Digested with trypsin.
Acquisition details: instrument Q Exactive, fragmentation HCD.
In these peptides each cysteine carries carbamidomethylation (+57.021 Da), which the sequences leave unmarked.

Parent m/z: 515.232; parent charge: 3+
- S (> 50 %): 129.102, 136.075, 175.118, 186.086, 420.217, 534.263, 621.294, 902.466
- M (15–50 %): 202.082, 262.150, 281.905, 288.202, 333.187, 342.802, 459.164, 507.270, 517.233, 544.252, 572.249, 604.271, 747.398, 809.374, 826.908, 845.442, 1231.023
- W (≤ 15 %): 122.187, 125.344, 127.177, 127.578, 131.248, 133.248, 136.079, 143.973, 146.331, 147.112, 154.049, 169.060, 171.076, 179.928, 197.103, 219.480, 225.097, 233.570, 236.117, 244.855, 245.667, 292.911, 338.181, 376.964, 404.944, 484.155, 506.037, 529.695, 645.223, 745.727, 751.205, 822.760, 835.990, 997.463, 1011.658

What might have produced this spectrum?
SM[Oxidation]SHIYSTSNSASR
Estimated confidence: 0.98
Close rivals: none

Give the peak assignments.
{"y1": 175.118, "y2": 262.150, "y3": 333.187, "y4": 420.217, "y5": 534.263, "y6": 621.294, "y8": 809.374, "b4": 459.164, "b5": 572.249, "y5-NH3": 517.233, "y6-NH3": 604.271, "b2-CH4SO": 171.076, "a5": 544.252, "internal SH-CO": 197.103, "internal SN": 202.082, "internal SH": 225.097, "internal SHI": 338.181, "imm. Y": 136.075}